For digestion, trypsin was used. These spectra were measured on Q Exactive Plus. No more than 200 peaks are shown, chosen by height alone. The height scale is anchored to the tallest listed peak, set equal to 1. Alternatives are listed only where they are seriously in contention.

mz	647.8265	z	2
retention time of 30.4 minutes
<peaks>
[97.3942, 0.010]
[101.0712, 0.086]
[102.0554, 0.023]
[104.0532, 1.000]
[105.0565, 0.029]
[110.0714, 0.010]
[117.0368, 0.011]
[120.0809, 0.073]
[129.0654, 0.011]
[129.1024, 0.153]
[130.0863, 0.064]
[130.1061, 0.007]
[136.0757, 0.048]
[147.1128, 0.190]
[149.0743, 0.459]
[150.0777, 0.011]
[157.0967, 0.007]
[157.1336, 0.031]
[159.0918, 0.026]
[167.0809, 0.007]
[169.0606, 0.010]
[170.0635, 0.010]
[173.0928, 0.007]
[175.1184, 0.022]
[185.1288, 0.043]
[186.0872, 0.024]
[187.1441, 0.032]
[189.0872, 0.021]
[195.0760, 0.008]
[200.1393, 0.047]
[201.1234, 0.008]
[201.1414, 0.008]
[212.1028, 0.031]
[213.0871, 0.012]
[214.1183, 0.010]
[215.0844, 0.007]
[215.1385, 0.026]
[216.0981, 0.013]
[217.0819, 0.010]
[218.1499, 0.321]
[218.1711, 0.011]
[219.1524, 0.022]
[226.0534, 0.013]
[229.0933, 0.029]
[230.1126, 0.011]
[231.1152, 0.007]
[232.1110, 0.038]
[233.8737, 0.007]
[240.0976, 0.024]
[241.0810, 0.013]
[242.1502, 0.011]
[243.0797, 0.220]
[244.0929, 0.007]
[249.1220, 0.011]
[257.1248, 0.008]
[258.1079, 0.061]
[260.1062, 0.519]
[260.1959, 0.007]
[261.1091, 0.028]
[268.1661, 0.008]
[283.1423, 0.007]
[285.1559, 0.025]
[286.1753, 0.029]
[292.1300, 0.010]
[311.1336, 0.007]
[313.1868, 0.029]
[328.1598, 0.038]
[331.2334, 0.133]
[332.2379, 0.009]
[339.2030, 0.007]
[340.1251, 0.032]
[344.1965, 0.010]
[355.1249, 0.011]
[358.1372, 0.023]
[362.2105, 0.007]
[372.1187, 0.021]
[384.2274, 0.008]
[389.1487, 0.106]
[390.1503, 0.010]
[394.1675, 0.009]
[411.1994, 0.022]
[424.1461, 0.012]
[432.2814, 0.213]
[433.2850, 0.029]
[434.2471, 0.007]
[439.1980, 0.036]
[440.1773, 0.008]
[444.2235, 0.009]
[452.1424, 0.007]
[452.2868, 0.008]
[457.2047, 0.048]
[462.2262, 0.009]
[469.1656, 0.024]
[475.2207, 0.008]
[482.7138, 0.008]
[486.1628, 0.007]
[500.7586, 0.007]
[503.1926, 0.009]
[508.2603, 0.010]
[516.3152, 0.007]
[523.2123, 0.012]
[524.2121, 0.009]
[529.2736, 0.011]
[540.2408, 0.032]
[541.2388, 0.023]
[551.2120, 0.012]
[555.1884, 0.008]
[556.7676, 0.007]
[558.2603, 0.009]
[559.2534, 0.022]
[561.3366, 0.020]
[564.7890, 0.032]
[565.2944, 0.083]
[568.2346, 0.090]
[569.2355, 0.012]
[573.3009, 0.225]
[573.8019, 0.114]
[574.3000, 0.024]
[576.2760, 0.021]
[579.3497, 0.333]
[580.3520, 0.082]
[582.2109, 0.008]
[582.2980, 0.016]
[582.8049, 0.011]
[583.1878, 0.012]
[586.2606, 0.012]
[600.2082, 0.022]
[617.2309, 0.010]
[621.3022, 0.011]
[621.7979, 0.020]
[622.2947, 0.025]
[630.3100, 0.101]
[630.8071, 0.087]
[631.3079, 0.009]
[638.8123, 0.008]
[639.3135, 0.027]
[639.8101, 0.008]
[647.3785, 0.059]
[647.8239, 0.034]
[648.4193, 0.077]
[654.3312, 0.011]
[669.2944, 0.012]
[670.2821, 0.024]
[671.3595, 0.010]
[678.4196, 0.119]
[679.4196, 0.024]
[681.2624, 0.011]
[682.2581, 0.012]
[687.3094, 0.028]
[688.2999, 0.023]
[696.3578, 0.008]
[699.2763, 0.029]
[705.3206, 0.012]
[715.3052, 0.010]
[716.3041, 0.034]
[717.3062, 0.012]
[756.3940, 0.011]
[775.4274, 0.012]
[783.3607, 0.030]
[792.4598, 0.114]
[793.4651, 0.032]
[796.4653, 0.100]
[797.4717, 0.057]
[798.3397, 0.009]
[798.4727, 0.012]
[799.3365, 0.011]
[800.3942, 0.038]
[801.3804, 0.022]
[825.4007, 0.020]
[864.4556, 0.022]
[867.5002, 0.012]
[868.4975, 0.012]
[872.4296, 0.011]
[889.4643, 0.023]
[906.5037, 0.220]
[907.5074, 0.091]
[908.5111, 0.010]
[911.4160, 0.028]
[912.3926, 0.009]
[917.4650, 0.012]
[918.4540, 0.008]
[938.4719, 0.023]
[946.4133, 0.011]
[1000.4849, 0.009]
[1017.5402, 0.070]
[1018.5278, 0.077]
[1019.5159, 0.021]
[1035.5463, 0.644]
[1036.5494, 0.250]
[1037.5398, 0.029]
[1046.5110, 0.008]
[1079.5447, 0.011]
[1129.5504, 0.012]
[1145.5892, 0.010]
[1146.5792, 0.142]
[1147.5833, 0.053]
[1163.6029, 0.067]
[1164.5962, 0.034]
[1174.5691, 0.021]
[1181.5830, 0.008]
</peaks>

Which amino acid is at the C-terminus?
K, that is, lysine.

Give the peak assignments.
101.0712  immonium Q
102.0554  immonium E
104.0532  immonium M
105.0565  immonium M iso1
120.0809  immonium F
129.1024  y1-H2O
130.0863  y1-NH3
130.1061  y1-H2O iso1
147.1128  y1
157.1336  internal IA-CO
185.1288  internal IA
187.1441  internal TI-CO
200.1393  y2-H2O
201.1234  y2-NH3
201.1414  y2-H2O iso1
214.1183  internal NV
215.1385  internal TI
216.0981  internal EN-CO
218.1499  y2
219.1524  y2 iso1
229.0933  internal NN
230.1126  internal QE-CO
232.1110  a2
240.0976  internal QE-H2O
243.0797  b2-NH3
244.0929  internal EN
249.1220  internal FT
258.1079  internal QE
260.1062  b2
261.1091  b2 iso1
268.1661  internal TIA-H2O
286.1753  internal TIA
328.1598  internal NNV
331.2334  y3
332.2379  y3 iso1
340.1251  internal ENN-H2O
358.1372  internal ENN
372.1187  b3-NH3
389.1487  b3
390.1503  b3 iso1
432.2814  y4
433.2850  y4 iso1
457.2047  internal ENNV
486.1628  b4-NH3
503.1926  b4
561.3366  y5-H2O
573.3009  y10-H2O^2+
573.8019  y10-H2O^2+ iso1
574.3000  y10-H2O^2+ iso2
579.3497  y5
580.3520  y5 iso1
600.2082  b5-NH3
617.2309  b5
639.3135  prec-NH3^2+
639.8101  prec-NH3^2+ iso1
647.8239  prec^2+
678.4196  y6
679.4196  y6 iso1
699.2763  b6-NH3
716.3041  b6
717.3062  b6 iso1
775.4274  y7-NH3
792.4598  y7
793.4651  y7 iso1
906.5037  y8
907.5074  y8 iso1
908.5111  y8 iso2
946.4133  b8-H2O
1017.5402  y9-H2O
1018.5278  y9-NH3
1035.5463  y9
1036.5494  y9 iso1
1145.5892  y10-H2O
1146.5792  y10-NH3
1147.5833  y10-NH3 iso1
1163.6029  y10
1164.5962  y10 iso1

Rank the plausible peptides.
MQENNVFTIAK [firm]

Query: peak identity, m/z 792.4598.
m/z 792.4598 is due to y7, that is, the last 7 residues (NVFTIAK), charge 1+.

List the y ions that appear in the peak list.
y1, y2, y3, y4, y5, y6, y7, y8, y9 and y10.

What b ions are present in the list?
b2, b3, b4, b5 and b6.

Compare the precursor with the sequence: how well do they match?
The expected m/z is 647.8266, making the error -0.2 ppm.